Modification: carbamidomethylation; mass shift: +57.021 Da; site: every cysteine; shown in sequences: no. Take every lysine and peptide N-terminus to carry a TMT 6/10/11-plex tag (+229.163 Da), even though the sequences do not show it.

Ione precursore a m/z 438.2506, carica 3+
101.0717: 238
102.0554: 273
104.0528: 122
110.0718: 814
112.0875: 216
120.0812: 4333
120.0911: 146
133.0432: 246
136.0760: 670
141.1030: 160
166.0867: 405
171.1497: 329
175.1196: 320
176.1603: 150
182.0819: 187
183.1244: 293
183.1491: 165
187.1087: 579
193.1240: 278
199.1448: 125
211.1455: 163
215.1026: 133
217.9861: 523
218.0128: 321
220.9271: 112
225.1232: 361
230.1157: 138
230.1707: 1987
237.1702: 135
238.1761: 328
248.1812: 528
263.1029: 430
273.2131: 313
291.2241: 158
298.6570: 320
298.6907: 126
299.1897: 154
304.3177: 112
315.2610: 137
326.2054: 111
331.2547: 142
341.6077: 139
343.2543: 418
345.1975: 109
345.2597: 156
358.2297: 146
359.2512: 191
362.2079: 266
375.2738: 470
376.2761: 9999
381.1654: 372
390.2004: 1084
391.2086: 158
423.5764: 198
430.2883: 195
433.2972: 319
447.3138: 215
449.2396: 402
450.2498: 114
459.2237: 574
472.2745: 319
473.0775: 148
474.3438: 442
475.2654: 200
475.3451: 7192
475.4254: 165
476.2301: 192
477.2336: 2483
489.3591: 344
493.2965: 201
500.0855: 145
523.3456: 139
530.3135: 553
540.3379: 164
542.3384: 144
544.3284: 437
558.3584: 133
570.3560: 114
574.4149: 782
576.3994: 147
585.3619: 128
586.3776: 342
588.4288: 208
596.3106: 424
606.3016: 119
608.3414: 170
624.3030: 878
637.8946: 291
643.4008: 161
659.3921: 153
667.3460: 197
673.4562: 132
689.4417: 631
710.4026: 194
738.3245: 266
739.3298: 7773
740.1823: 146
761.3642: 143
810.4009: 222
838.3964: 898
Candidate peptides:
  CSFDVVK	99%
Mass error: +2.8 ppm; From protein: Coatomer subunit gamma-1 (Copg1, Q4AEF8); Observed mass: 1311.730 Da
Fragment annotation: {"120.0812": "imm. F", "133.0432": "imm. C(cam)", "171.1497": "VV-CO internal", "187.1087": "DV-CO internal", "199.1448": "VV internal", "215.1026": "DV internal", "230.1707": "intact tag", "238.1761": "y2²⁺", "263.1029": "FD internal", "359.2512": "y1-NH3", "362.2079": "a1", "376.2761": "y1", "390.2004": "b1", "449.2396": "a2", "459.2237": "b2-H2O", "475.3451": "y2", "477.2336": "b2", "574.4149": "y3", "596.3106": "a3", "624.3030": "b3", "689.4417": "y4", "739.3298": "b4", "810.4009": "a5", "838.3964": "b5"}

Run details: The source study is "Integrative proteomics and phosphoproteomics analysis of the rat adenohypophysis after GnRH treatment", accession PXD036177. Species: Rattus norvegicus. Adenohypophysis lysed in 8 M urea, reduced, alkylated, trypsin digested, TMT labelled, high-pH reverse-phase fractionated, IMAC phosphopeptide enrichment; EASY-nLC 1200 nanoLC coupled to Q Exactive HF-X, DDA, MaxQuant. Proteins were cut into peptides with trypsin. How were the ions fragmented? By HCD.